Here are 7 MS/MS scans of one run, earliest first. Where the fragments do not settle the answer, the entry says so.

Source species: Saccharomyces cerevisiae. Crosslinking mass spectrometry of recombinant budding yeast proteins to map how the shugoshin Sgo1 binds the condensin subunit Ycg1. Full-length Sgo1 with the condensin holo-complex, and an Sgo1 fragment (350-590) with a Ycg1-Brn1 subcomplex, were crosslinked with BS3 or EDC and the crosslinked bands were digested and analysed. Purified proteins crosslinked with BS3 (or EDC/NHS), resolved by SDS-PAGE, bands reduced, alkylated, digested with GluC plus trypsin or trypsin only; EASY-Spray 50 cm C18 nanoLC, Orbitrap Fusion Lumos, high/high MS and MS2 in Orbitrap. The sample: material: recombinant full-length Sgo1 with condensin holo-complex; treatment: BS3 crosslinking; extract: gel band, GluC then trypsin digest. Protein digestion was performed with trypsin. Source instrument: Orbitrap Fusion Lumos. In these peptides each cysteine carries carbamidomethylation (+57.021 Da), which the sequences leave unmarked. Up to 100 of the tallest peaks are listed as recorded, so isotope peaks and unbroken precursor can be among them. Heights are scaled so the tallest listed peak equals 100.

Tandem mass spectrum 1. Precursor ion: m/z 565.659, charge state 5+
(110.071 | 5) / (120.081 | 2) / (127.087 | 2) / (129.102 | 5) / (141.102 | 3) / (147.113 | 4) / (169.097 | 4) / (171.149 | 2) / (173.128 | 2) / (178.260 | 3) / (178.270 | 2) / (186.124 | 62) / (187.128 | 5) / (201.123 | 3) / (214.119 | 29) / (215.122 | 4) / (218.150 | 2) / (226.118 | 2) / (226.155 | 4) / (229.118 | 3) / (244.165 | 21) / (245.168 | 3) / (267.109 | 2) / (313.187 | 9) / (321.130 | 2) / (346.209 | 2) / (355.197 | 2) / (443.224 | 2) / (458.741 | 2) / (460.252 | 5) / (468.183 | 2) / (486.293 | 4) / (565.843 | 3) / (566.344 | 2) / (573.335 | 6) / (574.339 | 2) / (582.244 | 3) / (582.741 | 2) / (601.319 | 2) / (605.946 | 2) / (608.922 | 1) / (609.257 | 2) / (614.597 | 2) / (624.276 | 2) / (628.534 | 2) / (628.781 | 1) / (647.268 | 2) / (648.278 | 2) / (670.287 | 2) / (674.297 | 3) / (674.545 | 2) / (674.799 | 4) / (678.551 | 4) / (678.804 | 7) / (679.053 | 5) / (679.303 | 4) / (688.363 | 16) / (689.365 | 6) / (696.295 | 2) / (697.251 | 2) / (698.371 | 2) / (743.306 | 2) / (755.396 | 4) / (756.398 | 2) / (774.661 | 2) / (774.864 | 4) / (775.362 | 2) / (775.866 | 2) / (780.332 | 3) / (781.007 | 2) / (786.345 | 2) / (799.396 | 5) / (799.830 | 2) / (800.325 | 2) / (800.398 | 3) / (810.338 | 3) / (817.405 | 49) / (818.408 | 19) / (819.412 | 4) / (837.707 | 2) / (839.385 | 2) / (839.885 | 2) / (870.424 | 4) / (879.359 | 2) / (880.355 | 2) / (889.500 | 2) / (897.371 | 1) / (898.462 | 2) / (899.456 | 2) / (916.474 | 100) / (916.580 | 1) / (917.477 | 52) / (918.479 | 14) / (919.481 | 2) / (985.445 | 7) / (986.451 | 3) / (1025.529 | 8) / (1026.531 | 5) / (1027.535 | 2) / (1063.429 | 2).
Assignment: LSN(deam)HENNLSHESSFNKDDGPDLEPK (55%) / LSNHEN(deam)NLSHESSFNKDDGPDLEPK (40%)
The fragments leave the site open.
Species: Saccharomyces cerevisiae
Annotated peaks for the first candidate: 110.071 [imm H], 120.081 [imm F], 129.102 [y1-H2O+], 147.113 [y1+], 173.128 [a2+], 201.123 [b2+], 226.155 [y2-H2O+], 244.165 [y2+], 245.168 [y2+ isotope], 355.197 [y3-H2O+], 486.293 [y4+], 601.319 [y5+], 696.295 [b6+], 698.371 [y6+], 755.396 [y7+], 756.398 [y7+ isotope], 774.864 [y14++], 775.362 [y14++ isotope], 775.866 [y14++ 2nd isotope], 780.332 [b21+++], 810.338 [b7+], 839.385 [y15++], 839.885 [y15++ isotope], 870.424 [y8+], 985.445 [y9+], 986.451 [y9+ isotope]

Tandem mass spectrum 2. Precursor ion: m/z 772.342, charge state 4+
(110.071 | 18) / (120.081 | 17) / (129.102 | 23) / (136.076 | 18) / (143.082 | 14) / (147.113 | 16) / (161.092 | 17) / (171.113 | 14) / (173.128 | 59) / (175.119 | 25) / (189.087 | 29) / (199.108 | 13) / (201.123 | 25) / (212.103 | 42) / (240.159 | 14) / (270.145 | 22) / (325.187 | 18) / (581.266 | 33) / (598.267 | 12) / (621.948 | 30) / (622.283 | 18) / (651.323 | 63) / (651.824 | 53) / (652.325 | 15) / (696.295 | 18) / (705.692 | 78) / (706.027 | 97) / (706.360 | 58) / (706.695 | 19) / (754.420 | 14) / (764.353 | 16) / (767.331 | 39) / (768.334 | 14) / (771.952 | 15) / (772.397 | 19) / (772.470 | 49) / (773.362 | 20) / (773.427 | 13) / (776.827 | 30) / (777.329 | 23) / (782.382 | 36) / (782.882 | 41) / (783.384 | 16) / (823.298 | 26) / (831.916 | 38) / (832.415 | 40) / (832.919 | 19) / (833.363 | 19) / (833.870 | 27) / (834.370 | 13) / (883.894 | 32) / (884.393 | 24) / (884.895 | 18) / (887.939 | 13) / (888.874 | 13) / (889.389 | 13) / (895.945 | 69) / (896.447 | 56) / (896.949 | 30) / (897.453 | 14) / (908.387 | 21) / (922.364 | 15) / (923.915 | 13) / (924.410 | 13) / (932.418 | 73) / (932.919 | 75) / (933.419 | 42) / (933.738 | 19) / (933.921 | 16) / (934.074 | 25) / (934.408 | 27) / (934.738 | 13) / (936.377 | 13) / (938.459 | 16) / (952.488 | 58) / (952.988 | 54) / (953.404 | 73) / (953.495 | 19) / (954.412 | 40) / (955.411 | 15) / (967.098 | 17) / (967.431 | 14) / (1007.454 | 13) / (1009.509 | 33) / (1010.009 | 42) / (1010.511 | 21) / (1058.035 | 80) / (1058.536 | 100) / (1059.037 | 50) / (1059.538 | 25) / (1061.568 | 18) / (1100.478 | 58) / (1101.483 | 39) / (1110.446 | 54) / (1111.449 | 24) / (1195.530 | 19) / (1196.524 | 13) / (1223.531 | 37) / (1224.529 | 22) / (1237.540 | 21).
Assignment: STVSANHSN(-nh3)NDIPTIADEHFWADNYER (30%) / STVSANHSNN(-nh3)DIPTIADEHFWADNYER (30%) / STVSAN(-nh3)HSNNDIPTIADEHFWADNYER (15%)
The fragments leave the site open.
Annotated peaks for the first candidate: 110.071 [imm H], 120.081 [imm F], 136.076 [imm Y], 161.092 [a2+], 175.119 [y1+], 189.087 [b2+], 270.145 [b3-H2O+], 581.266 [y4+], 621.948 [y15+++], 622.283 [y15+++ isotope], 696.295 [y5+], 767.331 [y6+], 768.334 [y6+ isotope], 776.827 [y12++], 777.329 [y12++ isotope], 833.363 [y13++], 833.870 [y13++ isotope], 834.370 [y13++ 2nd isotope], 883.894 [y14++], 884.393 [y14++ isotope], 884.895 [y14++ 2nd isotope], 932.418 [y15++], 932.919 [y15++ isotope], 933.419 [y15++ 2nd isotope], 933.738 [y24+++], 933.921 [y15++ 3rd isotope], 934.074 [y24+++ isotope], 934.408 [y24+++ 2nd isotope], 934.738 [y24+++ 3rd isotope], 936.377 [y7-NH3+], 953.404 [y7+], 954.412 [y7+ isotope], 955.411 [y7+ 2nd isotope], 1100.478 [y8+], 1101.483 [y8+ isotope], 1110.446 [b11+], 1111.449 [b11+ isotope], 1195.530 [y20++], 1223.531 [b12+], 1224.529 [b12+ isotope], 1237.540 [y9+]

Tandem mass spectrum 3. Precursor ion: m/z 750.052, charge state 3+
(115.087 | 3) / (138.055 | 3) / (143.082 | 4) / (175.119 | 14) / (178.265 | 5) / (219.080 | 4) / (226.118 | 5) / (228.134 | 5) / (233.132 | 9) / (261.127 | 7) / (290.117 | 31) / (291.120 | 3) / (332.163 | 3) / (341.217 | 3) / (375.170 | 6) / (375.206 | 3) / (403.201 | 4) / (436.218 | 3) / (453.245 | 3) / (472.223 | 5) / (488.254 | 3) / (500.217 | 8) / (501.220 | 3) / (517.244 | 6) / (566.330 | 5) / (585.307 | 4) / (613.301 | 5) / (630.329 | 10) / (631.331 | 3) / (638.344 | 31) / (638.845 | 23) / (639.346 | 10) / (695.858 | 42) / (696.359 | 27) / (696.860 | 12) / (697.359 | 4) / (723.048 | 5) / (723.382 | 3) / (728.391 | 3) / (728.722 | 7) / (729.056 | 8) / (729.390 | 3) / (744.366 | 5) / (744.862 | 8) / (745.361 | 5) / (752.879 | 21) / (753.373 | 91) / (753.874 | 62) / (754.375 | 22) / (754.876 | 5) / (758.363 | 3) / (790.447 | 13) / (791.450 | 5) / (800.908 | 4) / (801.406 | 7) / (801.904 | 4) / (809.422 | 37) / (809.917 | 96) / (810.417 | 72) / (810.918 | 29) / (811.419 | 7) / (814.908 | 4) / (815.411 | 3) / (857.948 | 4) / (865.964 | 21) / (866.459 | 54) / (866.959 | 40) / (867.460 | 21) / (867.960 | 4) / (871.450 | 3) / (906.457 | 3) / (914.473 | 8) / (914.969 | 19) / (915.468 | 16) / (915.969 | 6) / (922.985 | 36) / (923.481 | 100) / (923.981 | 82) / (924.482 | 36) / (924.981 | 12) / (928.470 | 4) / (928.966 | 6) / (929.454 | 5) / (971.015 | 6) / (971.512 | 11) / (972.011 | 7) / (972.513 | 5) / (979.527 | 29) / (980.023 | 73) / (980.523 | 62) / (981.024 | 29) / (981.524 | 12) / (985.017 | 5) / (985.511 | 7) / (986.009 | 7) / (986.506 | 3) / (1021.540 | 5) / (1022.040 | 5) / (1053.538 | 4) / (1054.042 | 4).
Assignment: AAM(ox)LNLIN(deam)DNNTRPYILER (98%)
Formula: C96H158N28O32S | Monoisotopic mass: 2247.1318 Da | Matched intensity: 85% | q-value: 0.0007 | Species: Saccharomyces cerevisiae | Order not fixed by the main ion series: N10-R13, P14-E18
Annotated peaks: 115.087 [a2+], 143.082 [b2+], 175.119 [y1+], 219.080 [int AM(ox)], 226.118 [b3-CH4SO+], 228.134 [int LN], 233.132 [int M(ox)L-CO], 261.127 [int M(ox)L], 290.117 [b3+], 291.120 [b3+ isotope], 332.163 [int AM(ox)L], 341.217 [int LNL], 375.170 [int M(ox)LN], 375.206 [a4+], 403.201 [b4+], 453.245 [b5-CH4SO+], 488.254 [int M(ox)LNL], 500.217 [b5-NH3+], 501.220 [b5-NH3+ isotope], 517.244 [b5+], 566.330 [b6-CH4SO+], 613.301 [b6-NH3+], 630.329 [b6+], 631.331 [b6+ isotope], 638.344 [y10++], 638.845 [y10++ isotope], 639.346 [y10++ 2nd isotope], 695.858 [y11++], 696.359 [y11++ isotope], 696.860 [y11++ 2nd isotope], 697.359 [y11++ 3rd isotope], 728.722 [p-CH4SO+++], 729.056 [p-CH4SO+++ isotope], 729.390 [p-CH4SO+++ 2nd isotope], 744.862 [y12-NH3++], 745.361 [y12-NH3++ isotope], 753.373 [y12++], 753.874 [y12++ isotope], 754.375 [y12++ 2nd isotope], 754.876 [y12++ 3rd isotope], 790.447 [y6+], 791.450 [y6+ isotope], 800.908 [y13-H2O++], 801.406 [y13-NH3++], 801.904 [y13-NH3++ isotope], 809.917 [y13++], 810.417 [y13++ isotope], 810.918 [y13++ 2nd isotope], 811.419 [y13++ 3rd isotope], 857.948 [y14-NH3++], 866.459 [y14++], 866.959 [y14++ isotope], 867.460 [y14++ 2nd isotope], 867.960 [y14++ 3rd isotope], 914.473 [y15-H2O++], 914.969 [y15-NH3++], 915.468 [y15-NH3++ isotope], 915.969 [y15-NH3++ 2nd isotope], 923.481 [y15++], 923.981 [y15++ isotope], 924.482 [y15++ 2nd isotope], 924.981 [y15++ 3rd isotope], 971.015 [y16-H2O++], 971.512 [y16-NH3++], 972.011 [y16-NH3++ isotope], 972.513 [y16-NH3++ 2nd isotope], 980.023 [y16++], 980.523 [y16++ isotope], 981.024 [y16++ 2nd isotope], 981.524 [y16++ 3rd isotope], 1021.540 [y17-CH4SO++], 1022.040 [y17-CH4SO++ isotope], 1053.538 [y17++], 1054.042 [y17++ isotope]

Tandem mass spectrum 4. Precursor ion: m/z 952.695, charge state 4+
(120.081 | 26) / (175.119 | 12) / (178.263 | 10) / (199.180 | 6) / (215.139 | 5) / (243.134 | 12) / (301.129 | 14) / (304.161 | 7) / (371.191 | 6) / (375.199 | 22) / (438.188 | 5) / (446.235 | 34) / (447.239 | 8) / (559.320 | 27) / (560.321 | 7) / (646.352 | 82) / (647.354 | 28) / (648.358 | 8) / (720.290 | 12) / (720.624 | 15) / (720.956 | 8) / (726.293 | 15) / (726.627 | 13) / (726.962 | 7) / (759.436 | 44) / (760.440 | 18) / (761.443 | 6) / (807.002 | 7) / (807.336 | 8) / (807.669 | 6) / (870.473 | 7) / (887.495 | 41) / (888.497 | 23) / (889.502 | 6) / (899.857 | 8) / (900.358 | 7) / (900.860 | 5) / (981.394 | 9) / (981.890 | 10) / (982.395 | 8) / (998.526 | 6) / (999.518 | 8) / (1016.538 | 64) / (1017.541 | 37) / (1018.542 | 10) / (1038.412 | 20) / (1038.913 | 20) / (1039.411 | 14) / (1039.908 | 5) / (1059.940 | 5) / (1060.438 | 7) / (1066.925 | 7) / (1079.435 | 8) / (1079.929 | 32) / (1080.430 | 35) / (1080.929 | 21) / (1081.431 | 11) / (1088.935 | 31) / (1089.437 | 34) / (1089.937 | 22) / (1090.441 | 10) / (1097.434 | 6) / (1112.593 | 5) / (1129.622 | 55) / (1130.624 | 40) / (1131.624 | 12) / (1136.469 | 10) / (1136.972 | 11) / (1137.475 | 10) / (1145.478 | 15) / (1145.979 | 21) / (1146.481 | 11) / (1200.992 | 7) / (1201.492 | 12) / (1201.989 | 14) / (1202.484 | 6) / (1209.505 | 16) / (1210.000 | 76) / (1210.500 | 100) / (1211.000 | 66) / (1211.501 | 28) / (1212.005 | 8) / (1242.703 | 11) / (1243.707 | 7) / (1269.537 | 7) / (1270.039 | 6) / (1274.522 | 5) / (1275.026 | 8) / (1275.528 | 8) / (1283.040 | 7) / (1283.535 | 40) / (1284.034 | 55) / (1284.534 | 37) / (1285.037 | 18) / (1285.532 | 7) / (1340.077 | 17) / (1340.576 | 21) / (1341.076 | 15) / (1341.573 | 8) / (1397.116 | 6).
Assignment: YHHNDISN(deam)DSQSHFDYNTLEFIIEQLSIAAER (35%) / YHHN(deam)DISNDSQSHFDYNTLEFIIEQLSIAAER (35%) / YHHNDISNDSQ(deam)SHFDYNTLEFIIEQLSIAAER (25%)
The fragments leave the site open.
Species: Saccharomyces cerevisiae
Annotated peaks for the first candidate: 120.081 [imm F], 175.119 [y1+], 215.139 [int TL], 243.134 [int LE], 301.129 [b2+], 304.161 [y2+], 371.191 [int IEQ], 375.199 [y3+], 438.188 [b3+], 446.235 [y4+], 447.239 [y4+ isotope], 559.320 [y5+], 560.321 [y5+ isotope], 646.352 [y6+], 647.354 [y6+ isotope], 648.358 [y6+ 2nd isotope], 726.293 [b18+++], 726.627 [b18+++ isotope], 726.962 [b18+++ 2nd isotope], 759.436 [y7+], 760.440 [y7+ isotope], 761.443 [y7+ 2nd isotope], 807.002 [b20+++], 807.336 [b20+++ isotope], 807.669 [b20+++ 2nd isotope], 870.473 [y8-NH3+], 887.495 [y8+], 888.497 [y8+ isotope], 889.502 [y8+ 2nd isotope], 899.857 [b15++], 900.358 [b15++ isotope], 900.860 [b15++ 2nd isotope], 981.394 [b16++], 981.890 [b16++ isotope], 982.395 [b16++ 2nd isotope], 998.526 [y9-H2O+], 999.518 [y9-NH3+], 1016.538 [y9+], 1017.541 [y9+ isotope], 1018.542 [y9+ 2nd isotope], 1038.412 [b17++], 1038.913 [b17++ isotope], 1039.411 [b17++ 2nd isotope], 1039.908 [b17++ 3rd isotope], 1079.929 [b18-H2O++], 1080.430 [b18-H2O++ isotope], 1080.929 [b18-H2O++ 2nd isotope], 1081.431 [b18-H2O++ 3rd isotope], 1088.935 [b18++], 1089.437 [b18++ isotope], 1089.937 [b18++ 2nd isotope], 1090.441 [b18++ 3rd isotope], 1097.434 [b9+], 1112.593 [y10-NH3+], 1129.622 [y10+], 1130.624 [y10+ isotope], 1131.624 [y10+ 2nd isotope], 1136.469 [b19-H2O++], 1136.972 [b19-H2O++ isotope], 1137.475 [b19-H2O++ 2nd isotope], 1145.478 [b19++], 1145.979 [b19++ isotope], 1146.481 [b19++ 2nd isotope], 1200.992 [b20-H2O++], 1201.492 [b20-NH3++], 1201.989 [b20-NH3++ isotope], 1202.484 [b20-NH3++ 2nd isotope], 1210.000 [b20++], 1210.500 [b20++ isotope], 1211.000 [b20++ 2nd isotope], 1211.501 [b20++ 3rd isotope], 1242.703 [y11+], 1243.707 [y11+ isotope], 1274.522 [b21-H2O++], 1275.026 [b21-H2O++ isotope], 1275.528 [b21-H2O++ 2nd isotope], 1283.535 [b21++], 1284.034 [b21++ isotope], 1284.534 [b21++ 2nd isotope], 1285.037 [b21++ 3rd isotope], 1340.077 [b22++], 1340.576 [b22++ isotope], 1341.076 [b22++ 2nd isotope], 1341.573 [b22++ 3rd isotope]

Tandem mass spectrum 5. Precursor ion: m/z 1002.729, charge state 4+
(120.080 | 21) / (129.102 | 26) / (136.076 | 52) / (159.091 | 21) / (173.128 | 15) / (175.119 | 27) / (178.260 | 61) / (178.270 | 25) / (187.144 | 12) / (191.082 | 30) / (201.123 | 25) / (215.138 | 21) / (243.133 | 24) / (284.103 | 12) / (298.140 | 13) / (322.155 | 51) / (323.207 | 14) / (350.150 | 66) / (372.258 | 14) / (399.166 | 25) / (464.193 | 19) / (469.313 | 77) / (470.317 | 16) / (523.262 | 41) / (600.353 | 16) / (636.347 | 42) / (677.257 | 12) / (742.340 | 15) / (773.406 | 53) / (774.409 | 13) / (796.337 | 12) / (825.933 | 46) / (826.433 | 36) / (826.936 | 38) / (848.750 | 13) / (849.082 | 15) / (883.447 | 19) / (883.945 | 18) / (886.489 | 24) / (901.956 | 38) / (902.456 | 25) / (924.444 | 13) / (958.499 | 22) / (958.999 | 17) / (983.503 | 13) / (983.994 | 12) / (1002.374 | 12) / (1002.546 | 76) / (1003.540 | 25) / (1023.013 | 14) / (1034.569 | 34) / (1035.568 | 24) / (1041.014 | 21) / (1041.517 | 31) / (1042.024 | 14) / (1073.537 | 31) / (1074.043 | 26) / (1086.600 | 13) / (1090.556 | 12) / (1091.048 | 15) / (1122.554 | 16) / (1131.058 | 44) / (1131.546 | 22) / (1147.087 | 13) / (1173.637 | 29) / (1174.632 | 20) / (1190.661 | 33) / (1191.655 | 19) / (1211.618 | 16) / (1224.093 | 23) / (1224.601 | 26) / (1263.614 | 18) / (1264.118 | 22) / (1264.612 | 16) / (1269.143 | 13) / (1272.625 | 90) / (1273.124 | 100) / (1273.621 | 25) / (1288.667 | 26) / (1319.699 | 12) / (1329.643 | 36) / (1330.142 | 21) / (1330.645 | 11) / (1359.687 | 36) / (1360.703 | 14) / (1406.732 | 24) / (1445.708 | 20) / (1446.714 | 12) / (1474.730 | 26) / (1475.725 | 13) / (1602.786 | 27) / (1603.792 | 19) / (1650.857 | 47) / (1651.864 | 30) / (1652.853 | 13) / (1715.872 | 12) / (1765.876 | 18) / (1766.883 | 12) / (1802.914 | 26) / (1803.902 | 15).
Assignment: EMYQMITM(ox)GGNAELELVDSLDPFSEGVTFSVMPPKK picked at isotope +1 (95%)
Formula: C176H276N40O58S4 | Monoisotopic mass: 4005.8760 Da | Matched intensity: 34% | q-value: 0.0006 | Species: Saccharomyces cerevisiae | Order not fixed by the main ion series: E1-I6, T7-L14, S19-L20, P22-F23, G26-V27, T28-V31, P34-K36
Annotated peaks: 120.080 [imm F], 129.102 [y1-H2O+], 136.076 [imm Y], 323.207 [int PPK], 372.258 [y3+], 469.313 [y4+], 470.317 [y4+ isotope], 600.353 [y5+], 796.337 [b6+], 825.933 [y15++], 826.433 [y15++ isotope], 826.936 [y15++ 2nd isotope], 883.447 [y16++], 883.945 [y16++ isotope], 983.503 [y18++], 1034.569 [y9+], 1035.568 [y9+ isotope], 1041.014 [y19++], 1041.517 [y19++ isotope], 1042.024 [y19++ 2nd isotope], 1090.556 [y20++], 1091.048 [y20++ isotope], 1147.087 [y21++], 1173.637 [y11-NH3+], 1174.632 [y11-NH3+ isotope], 1190.661 [y11+], 1191.655 [y11+ isotope], 1211.618 [y22++], 1319.699 [y12+], 1359.687 [y25-NH3++], 1406.732 [y13+], 1650.857 [y15+], 1651.864 [y15+ isotope], 1765.876 [y16+], 1766.883 [y16+ isotope]

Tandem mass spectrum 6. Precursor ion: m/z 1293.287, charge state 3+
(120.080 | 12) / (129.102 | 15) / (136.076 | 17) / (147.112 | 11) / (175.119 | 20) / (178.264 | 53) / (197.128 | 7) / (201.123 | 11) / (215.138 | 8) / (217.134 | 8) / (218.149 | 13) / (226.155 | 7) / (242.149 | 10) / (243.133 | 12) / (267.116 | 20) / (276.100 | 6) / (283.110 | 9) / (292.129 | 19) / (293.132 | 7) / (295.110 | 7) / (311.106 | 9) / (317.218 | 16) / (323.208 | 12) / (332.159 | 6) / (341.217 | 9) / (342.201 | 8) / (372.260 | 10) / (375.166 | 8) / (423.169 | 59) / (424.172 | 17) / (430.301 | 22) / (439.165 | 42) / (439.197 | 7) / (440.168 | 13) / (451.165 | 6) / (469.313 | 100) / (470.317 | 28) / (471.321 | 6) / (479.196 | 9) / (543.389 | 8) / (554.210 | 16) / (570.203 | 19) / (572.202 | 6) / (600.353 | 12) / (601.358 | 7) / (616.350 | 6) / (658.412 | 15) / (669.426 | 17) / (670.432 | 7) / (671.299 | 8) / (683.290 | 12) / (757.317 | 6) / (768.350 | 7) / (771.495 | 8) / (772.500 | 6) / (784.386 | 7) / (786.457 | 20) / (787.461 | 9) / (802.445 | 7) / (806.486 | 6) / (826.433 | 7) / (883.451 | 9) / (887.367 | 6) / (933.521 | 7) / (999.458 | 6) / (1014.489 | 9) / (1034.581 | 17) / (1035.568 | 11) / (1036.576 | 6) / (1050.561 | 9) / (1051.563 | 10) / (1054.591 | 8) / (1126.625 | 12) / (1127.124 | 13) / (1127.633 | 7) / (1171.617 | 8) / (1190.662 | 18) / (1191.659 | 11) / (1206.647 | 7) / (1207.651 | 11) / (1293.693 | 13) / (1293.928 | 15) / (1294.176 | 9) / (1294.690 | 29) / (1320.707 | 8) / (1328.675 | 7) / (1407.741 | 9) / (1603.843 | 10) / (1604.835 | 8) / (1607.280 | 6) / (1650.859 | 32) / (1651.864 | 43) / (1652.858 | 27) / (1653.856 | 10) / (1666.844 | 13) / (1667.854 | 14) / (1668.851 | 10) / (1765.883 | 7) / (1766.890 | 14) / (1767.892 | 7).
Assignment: MYQMITM(ox)GGNAELELVDSLDPFSEGVTFSVMPPKK (45%) / MYQM(ox)ITMGGNAELELVDSLDPFSEGVTFSVMPPKK (25%) / M(ox)YQMITMGGNAELELVDSLDPFSEGVTFSVMPPKK (15%)
The fragments leave the site open.
Species: Saccharomyces cerevisiae
Annotated peaks for the first candidate: 120.080 [imm F], 129.102 [y1-H2O+], 136.076 [imm Y], 147.112 [y1+], 267.116 [a2+], 295.110 [b2+], 323.208 [int PPK], 332.159 [int PFS], 342.201 [int ELV], 372.260 [y3+], 423.169 [b3+], 424.172 [b3+ isotope], 469.313 [y4+], 470.317 [y4+ isotope], 471.321 [y4+ 2nd isotope], 554.210 [b4+], 600.353 [y5+], 601.358 [y5+ isotope], 768.350 [b6+], 786.457 [y7+], 787.461 [y7+ isotope], 883.451 [y16++], 933.521 [y8+], 1034.581 [y9+], 1190.662 [y11+], 1191.659 [y11+ isotope], 1650.859 [y15+], 1651.864 [y15+ isotope], 1652.858 [y15+ 2nd isotope], 1653.856 [y15+ 3rd isotope], 1765.883 [y16+], 1766.890 [y16+ isotope], 1767.892 [y16+ 2nd isotope]

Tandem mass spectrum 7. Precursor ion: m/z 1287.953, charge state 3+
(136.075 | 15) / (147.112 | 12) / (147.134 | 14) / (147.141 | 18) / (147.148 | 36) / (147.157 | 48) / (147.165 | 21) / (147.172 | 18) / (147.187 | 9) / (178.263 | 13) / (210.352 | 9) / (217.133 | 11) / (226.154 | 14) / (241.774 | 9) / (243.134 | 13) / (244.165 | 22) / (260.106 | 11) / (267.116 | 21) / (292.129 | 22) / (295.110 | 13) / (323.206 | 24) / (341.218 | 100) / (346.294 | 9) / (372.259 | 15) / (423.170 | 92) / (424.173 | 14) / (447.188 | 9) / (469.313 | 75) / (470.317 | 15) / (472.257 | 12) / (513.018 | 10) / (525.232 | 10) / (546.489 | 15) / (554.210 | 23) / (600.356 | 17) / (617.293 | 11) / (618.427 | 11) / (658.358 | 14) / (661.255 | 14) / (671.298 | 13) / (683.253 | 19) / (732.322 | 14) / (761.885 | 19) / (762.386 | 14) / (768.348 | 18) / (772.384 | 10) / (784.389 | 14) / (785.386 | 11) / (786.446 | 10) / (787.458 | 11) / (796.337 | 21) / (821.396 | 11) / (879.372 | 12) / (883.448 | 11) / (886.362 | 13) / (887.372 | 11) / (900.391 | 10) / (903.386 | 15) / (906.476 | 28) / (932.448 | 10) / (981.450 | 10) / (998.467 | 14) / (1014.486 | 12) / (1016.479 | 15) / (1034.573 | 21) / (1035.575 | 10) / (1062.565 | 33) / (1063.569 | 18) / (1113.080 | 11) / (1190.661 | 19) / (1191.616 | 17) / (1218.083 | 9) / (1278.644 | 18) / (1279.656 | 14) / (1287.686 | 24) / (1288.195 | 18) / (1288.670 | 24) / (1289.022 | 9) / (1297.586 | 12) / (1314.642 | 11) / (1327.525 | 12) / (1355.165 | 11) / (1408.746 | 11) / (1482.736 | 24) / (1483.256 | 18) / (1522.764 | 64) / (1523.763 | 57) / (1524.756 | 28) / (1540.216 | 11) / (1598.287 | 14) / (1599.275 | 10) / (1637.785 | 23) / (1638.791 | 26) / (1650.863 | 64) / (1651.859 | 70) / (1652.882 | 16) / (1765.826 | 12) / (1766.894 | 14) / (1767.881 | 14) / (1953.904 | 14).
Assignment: MYQMITMGGNAELELVDSLDPFSEGVTFSVMPPKK (90%)
Formula: C171H269N39O54S4 | Monoisotopic mass: 3860.8385 Da | Matched intensity: 31% | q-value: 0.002 | Species: Saccharomyces cerevisiae | Order not fixed by the main ion series: M1-Y2, M7-E12, L13-L19, P21-E24, G25-V26, T27-F28, S29-V30, P33-K34
Annotated peaks: 136.075 [imm Y], 147.112 [y1+], 267.116 [a2+], 295.110 [b2+], 323.206 [int PPK], 372.259 [y3+], 423.170 [b3+], 424.173 [b3+ isotope], 447.188 [int DPFS], 469.313 [y4+], 470.317 [y4+ isotope], 554.210 [b4+], 600.356 [y5+], 617.293 [int PFSEGV], 768.348 [b6+], 786.446 [y7+], 883.448 [y16++], 1034.573 [y9+], 1035.575 [y9+ isotope], 1190.661 [y11+], 1327.525 [b12+], 1598.287 [y30++], 1650.863 [y15+], 1651.859 [y15+ isotope]